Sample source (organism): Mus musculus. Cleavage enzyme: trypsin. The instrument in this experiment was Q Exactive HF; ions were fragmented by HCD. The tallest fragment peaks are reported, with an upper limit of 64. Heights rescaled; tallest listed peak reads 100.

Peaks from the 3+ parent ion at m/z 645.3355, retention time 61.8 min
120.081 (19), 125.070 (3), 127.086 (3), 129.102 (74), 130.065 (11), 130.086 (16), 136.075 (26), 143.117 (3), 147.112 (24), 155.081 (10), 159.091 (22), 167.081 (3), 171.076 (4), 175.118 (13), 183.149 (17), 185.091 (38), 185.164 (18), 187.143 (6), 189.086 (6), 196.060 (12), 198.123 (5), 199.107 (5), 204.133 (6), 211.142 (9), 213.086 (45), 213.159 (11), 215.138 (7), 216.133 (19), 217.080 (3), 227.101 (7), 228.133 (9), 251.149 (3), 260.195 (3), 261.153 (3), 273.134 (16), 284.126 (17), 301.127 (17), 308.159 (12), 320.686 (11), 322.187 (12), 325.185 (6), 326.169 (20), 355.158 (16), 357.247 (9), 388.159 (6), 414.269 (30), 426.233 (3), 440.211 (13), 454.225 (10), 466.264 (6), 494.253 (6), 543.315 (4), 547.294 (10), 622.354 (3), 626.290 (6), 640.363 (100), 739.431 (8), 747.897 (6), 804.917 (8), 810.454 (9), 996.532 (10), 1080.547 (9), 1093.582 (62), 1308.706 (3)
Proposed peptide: DPLNWSKPGEAVPEGPLK - 99%
Mods: none
Elemental formula: C88H136N22O27
Calculated mass: 1932.9945 Da
Mass error: -5.1 ppm
Bonds covered: 13 of 17
Protein: Elongator complex protein 5 (Elp5, Q99L85)
Position in protein: 72-89
Precursor neutral mass: 1932.985 Da
Stretches of unproven order: D1-P2, S6-K7, G9-A11
Peak labels:
147.112	y1
260.195	y2
357.247	y3
414.269	y4
543.315	y5
640.363	y6
320.686	y6(2+)
739.431	y7
996.532	y10
1093.582	y11
547.294	y11(2+)
1308.706	y13
747.897	y14(2+)
804.917	y15(2+)
213.086	b2
326.169	b3
440.211	b4
626.290	b5
129.102	y1-H2O
130.086	y1-NH3
622.354	y6-H2O
308.159	b3-H2O
185.091	a2
127.086	int PG-CO
155.081	int PG
183.149	int PL-CO
198.123	int SK-H2O
199.107	int PE-CO
211.142	int PL
216.133	int SK
227.101	int PE
228.133	int LN
273.134	int NW-CO
301.127	int NW
325.185	int PLN
355.158	int PGEA
388.159	int NWS
454.225	int PGEAV
159.091	W immonium